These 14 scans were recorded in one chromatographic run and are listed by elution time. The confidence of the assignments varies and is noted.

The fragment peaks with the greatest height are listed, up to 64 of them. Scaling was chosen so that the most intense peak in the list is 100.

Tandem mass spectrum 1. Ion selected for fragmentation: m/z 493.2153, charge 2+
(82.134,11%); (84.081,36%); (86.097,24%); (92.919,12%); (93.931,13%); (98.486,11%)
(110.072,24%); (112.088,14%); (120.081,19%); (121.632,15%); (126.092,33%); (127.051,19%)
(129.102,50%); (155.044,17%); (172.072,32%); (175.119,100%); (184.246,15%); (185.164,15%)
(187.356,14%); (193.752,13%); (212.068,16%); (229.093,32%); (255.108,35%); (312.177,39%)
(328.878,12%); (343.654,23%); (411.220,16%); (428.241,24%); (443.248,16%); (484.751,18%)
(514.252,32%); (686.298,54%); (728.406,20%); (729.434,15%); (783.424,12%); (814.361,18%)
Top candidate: GNGAGDW(ox)HR
Confidence: medium
Precursor neutral mass: 984.416 Da
Assignments:
- y1, 175.119
- y5, 686.298
- y2, 312.177
- b2, 172.072
- y3, 514.252
- b3, 229.093
- imm H, 110.072
- y5++, 343.654
- y7, 814.361
- b2-NH3, 155.044
- b3-NH3, 212.068
- imm R-NH3, 112.088

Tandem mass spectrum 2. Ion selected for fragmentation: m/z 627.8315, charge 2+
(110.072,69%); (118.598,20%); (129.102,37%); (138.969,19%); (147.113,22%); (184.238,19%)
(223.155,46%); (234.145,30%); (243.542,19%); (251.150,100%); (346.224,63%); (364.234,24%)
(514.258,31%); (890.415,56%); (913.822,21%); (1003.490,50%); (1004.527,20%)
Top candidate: HLIPSAQSGESK with an M+1 precursor
Confidence: fairly high
Theoretical neutral mass: 1252.6412 Da | Explained intensity: 77% | From protein: 14-3-3 domain-containing protein (ASPBRDRAFT_123840, A0A1L9UM95) | Precursor neutral mass: 1253.648 Da (M+1 peak)
Assignments:
- b2, 251.150
- imm H, 110.072
- b3-H2O, 346.224
- y9, 890.415
- y10, 1003.490
- a2, 223.155
- y1-H2O, 129.102
- y2, 234.145
- b3, 364.234
- y1, 147.113

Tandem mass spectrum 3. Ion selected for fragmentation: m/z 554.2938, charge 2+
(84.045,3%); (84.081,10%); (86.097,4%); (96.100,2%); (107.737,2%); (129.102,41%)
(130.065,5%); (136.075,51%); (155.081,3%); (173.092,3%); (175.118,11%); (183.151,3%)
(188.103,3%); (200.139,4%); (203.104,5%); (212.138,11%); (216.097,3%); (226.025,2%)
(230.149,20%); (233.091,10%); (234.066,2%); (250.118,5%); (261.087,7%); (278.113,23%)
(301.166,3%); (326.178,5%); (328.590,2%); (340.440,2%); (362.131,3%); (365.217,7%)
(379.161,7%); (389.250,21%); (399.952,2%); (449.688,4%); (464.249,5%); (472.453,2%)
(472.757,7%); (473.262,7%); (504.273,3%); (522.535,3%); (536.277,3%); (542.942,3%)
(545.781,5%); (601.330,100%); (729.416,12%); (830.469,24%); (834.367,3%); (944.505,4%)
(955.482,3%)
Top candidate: YNTKPDLTR
Confidence: high
Theoretical neutral mass: 1106.5720 Da | Explained intensity: 75% | From protein: Peptidase M20 dimerisation domain-containing protein (ASPBRDRAFT_164186, A0A1L9U3D3) | Precursor neutral mass: 1106.573 Da
Assignments:
- y5, 601.330
- imm Y, 136.075
- y7, 830.469
- b2, 278.113
- y3, 389.250
- int(TK), 230.149
- y6, 729.416
- int(TK-H2O), 212.138
- y1, 175.118
- imm K-NH3, 84.081
- y8++ M+1, 473.262
- b3, 379.161
- b2-NH3, 261.087
- y6++, 365.217
- y8++, 472.757
- y8-NH3++, 464.249
- a2, 250.118
- precursor-NH3++, 545.781
- y8, 944.505
- imm L/I, 86.097
- int(NT), 216.097
- y5++, 301.166
- int(NT-CO), 188.103
- b3-NH3, 362.131
- y4, 504.273

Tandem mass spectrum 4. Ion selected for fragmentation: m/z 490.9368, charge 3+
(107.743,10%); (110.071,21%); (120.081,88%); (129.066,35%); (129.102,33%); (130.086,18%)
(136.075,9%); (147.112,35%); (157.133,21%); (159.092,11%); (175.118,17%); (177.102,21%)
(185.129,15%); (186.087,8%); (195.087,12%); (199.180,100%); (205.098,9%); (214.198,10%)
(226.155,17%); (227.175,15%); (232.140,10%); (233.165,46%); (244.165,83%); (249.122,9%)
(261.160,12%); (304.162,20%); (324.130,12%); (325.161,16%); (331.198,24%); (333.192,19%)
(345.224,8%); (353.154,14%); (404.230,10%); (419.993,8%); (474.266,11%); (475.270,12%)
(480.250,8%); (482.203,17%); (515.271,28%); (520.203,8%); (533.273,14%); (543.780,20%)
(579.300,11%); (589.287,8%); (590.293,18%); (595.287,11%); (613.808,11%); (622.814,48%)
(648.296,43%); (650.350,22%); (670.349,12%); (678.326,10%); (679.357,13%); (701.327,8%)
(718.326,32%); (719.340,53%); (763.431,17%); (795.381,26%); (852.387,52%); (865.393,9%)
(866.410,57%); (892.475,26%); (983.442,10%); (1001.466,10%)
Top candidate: LLSAGHE(me)VTFASPK
Confidence: low
Precursor neutral mass: 1469.789 Da
Assignments:
- a2, 199.180
- imm F, 120.081
- y2, 244.165
- y12++, 622.814
- int(AG), 129.066
- y1, 147.112
- y1-H2O, 129.102
- y9++, 515.271
- y8, 892.475
- y3, 331.198
- y6, 650.350
- imm H, 110.071
- y10++, 543.780
- y1-NH3, 130.086
- y2-H2O, 226.155
- b2, 227.175
- int(SAGH), 353.154
- y13++, 679.357
- int(GH), 195.087
- y13-H2O++, 670.349
- y12-H2O++, 613.808
- y11++, 579.300
- int(TF), 249.122

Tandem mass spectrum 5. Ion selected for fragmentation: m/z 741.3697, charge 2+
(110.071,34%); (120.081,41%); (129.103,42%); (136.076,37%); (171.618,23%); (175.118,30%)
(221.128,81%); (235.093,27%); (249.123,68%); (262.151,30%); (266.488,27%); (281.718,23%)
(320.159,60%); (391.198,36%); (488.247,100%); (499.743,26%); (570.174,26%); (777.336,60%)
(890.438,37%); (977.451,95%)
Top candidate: TFAAISLSSDPESR with an M+1 precursor
Confidence: high
Theoretical neutral mass: 1479.7205 Da | Explained intensity: 66% | From protein: Ornithine aminotransferase (ASPBRDRAFT_127157, A0A1L9UHF1) | Precursor neutral mass: 1480.725 Da (M+1 peak)
Assignments:
- y4, 488.247
- y9, 977.451
- a2, 221.128
- b2, 249.123
- b3, 320.159
- y7, 777.336
- imm F, 120.081
- b4, 391.198
- y2, 262.151
- y1, 175.118

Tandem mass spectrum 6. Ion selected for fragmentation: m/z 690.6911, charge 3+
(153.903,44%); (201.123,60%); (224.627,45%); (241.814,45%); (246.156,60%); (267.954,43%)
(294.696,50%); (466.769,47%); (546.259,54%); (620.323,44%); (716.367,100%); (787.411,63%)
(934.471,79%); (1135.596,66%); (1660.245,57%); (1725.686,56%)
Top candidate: IAMVDNHAVLAFAGLNADAR with an M+1 precursor
Confidence: fairly high
Theoretical neutral mass: 2068.0524 Da | Explained intensity: 46% | From protein: Proteasome subunit alpha type (ASPBRDRAFT_26327, A0A1L9UVM6) | Precursor neutral mass: 2069.051 Da (M+1 peak)
Assignments:
- y7, 716.367
- y9, 934.471
- b11, 1135.596
- y8, 787.411
- y2, 246.156
- y5, 546.259

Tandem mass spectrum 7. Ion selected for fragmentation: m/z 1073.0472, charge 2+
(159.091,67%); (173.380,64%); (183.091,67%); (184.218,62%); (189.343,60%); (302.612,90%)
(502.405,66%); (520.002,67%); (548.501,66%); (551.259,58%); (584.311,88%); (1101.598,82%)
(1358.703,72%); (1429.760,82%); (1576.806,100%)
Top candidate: WNPAVFAEQGYVVVTPNPR with an M+1 precursor
Confidence: fairly high
Theoretical neutral mass: 2143.0851 Da | Explained intensity: 50% | From protein: Dipeptidyl-peptidase V (ASPBRDRAFT_30023, A0A1L9UIV7) | Precursor neutral mass: 2144.080 Da (M+1 peak)
Assignments:
- y14, 1576.806
- y5, 584.311
- y10, 1101.598
- y13, 1429.760
- y12, 1358.703
- imm W, 159.091
- b5-NH3, 551.259

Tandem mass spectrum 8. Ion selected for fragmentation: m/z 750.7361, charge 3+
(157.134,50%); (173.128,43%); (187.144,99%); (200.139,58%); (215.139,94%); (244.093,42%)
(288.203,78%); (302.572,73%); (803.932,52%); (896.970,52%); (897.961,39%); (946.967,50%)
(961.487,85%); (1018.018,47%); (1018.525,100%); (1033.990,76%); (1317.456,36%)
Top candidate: TLIEADLLFNLPAREQYSR with an M+1 precursor
Confidence: low
Precursor neutral mass: 2249.186 Da (M+1 peak)
Assignments:
- y17++ M+1, 1018.525
- a2, 187.144
- b2, 215.139
- y16++, 961.487
- y15++, 896.970
- y13++, 803.932
- y17++, 1018.018

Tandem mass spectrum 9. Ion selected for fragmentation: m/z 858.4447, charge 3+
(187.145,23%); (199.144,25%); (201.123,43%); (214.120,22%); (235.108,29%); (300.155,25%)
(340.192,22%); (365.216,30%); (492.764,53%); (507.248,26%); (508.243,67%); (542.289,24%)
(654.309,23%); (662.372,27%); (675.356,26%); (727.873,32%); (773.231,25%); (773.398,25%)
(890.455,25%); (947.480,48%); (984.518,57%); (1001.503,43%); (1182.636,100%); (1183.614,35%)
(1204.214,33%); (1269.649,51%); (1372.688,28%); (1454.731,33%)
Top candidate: QPALDFLSFVNASPTPFHAVQSAK with an M+1 precursor
Confidence: low
Precursor neutral mass: 2572.312 Da (M+1 peak)
Assignments:
- y11, 1182.636
- b5-NH3, 508.243
- y9, 984.518
- y9++, 492.764
- y12, 1269.649
- y2-NH3, 201.123
- b9-H2O, 1001.503
- y14, 1454.731
- y14++, 727.873
- int(SF), 235.108
- b13-H2O, 1372.688
- b5-H2O, 507.248
- int(ALD), 300.155
- b6-H2O, 654.309

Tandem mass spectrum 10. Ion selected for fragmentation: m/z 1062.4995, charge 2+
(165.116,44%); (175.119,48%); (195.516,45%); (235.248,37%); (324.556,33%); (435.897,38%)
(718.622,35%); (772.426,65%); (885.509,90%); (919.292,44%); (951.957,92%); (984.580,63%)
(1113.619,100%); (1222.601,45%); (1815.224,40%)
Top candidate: GYPTDM(ox)DDVEVINQLLER with an M+1 precursor
Confidence: fairly high
Theoretical neutral mass: 2121.9889 Da | Explained intensity: 56% | From protein: AB hydrolase-1 domain-containing protein (ASPBRDRAFT_201318, A0A1L9U3D4) | Precursor neutral mass: 2122.984 Da (M+1 peak)
Assignments:
- y9, 1113.619
- y16++, 951.957
- y7, 885.509
- y6, 772.426
- y8, 984.580
- y1, 175.119

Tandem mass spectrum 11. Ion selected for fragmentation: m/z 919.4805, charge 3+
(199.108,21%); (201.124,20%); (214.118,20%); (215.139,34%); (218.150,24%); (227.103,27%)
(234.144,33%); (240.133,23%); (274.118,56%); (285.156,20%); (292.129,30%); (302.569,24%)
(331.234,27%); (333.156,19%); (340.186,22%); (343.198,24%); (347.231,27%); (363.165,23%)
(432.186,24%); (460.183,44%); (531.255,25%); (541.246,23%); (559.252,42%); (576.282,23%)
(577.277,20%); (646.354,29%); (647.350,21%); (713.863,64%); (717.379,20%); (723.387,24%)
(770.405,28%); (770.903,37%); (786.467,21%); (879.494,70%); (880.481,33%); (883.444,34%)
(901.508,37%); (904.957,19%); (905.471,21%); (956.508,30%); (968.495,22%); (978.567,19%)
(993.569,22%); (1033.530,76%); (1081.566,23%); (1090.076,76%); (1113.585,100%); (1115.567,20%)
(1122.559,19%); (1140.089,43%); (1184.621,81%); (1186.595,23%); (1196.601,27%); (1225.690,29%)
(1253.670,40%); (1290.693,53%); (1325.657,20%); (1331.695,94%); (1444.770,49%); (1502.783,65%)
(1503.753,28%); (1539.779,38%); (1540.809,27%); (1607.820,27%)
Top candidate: GSFANVIGSINSYLFAPDDREAVIAK with an M+2 precursor
Confidence: high
Theoretical neutral mass: 2753.4024 Da | Explained intensity: 42% | From protein: Mannitol 2-dehydrogenase (ASPBRDRAFT_197155, A0A1L9UFL0) | Precursor neutral mass: 2755.420 Da (M+2 peak)
Assignments:
- y10, 1113.585
- y12, 1331.695
- y11, 1184.621
- y19++, 1033.530
- y20++, 1090.076
- b3-H2O, 274.118
- y13, 1444.770
- b5-NH3, 460.183
- b6-NH3, 559.252
- y8, 901.508
- b3, 292.129
- y3, 331.234
- y14, 1607.820
- y2, 218.150
- b4, 363.165
- y20-NH3++, 1081.566
- b6, 576.282
- int(ANV), 285.156
- y2-NH3, 201.124
- int(FAN), 333.156
- y16++, 904.957

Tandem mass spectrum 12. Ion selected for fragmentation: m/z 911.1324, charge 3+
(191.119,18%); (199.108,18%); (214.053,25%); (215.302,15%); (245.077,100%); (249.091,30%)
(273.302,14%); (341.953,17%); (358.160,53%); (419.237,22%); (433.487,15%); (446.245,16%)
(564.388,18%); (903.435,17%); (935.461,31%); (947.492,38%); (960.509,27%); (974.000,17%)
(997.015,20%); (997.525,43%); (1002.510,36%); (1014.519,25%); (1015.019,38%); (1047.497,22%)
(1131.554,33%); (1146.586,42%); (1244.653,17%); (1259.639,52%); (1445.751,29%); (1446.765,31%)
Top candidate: TM(ox)FNNLVTFSISVIADKDLSDQVR with an M+2 precursor
Confidence: medium
Other contenders: TM(ox)FN(deam)NLVTFSISVIADKDLSDQVR with an M+1 precursor (very low); TM(ox)FNN(deam)LVTFSISVIADKDLSDQVR with an M+1 precursor (very low)
From protein: Importin N-terminal domain-containing protein (ASPBRDRAFT_56481, A0A1L9UGB0) | Precursor neutral mass: 2730.375 Da (M+2 peak)
Assignments, assuming the first:
- y11, 1259.639
- y18++ M+1, 997.525
- y10, 1146.586
- y17++, 947.492
- y13 M+1, 1446.765
- b2, 249.091
- y13, 1445.751
- y8, 960.509
- y18++, 997.015

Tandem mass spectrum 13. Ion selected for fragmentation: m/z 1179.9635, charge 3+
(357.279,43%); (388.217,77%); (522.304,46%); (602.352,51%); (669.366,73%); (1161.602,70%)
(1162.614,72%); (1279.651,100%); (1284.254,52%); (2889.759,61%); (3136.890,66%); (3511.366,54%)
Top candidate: LASLHFPEDVAVKDVLDQAEVVYPWLLTPGSK with an M+1 precursor
Confidence: low
Precursor neutral mass: 3536.869 Da (M+1 peak)
Assignments:
- b12, 1279.651
- y4, 388.217
- b6, 669.366
- y6, 602.352
- b5, 522.304

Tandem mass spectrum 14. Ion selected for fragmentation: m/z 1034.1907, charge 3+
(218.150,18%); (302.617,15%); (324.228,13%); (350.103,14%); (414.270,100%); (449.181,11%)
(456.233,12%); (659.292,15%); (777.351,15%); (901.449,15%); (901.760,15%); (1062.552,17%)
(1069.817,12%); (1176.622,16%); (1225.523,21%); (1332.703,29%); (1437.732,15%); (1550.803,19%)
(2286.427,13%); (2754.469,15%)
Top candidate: QYSPMAVSDM(ox)VPLIFAGVNGYLDSIPVAK with an M+2 precursor
Confidence: medium
Other contenders: QYSPM(ox)AVSDMVPLIFAGVNGYLDSIPVAK with an M+2 precursor (very low)
From protein: ATP synthase subunit alpha (ASPBRDRAFT_43049, A0A1L9UJ47) | Precursor neutral mass: 3099.550 Da (M+2 peak)
Assignments, assuming the first:
- y4, 414.270
- y13, 1332.703
- b11, 1225.523
- y15, 1550.803
- y2, 218.150
- y11, 1176.622
- b7, 777.351
- int(SDM(ox)), 350.103
- int(PLI), 324.228

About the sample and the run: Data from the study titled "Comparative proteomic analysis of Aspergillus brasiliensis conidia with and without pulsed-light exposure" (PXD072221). This one is from Aspergillus brasiliensis CBS 101740. The sample: strain: CBS 101740; material: conidia; treatment: pulsed light; dose: 1.24 J/cm2. Proteins were proteolysed with trypsin. Acquisition was done on Q Exactive HF.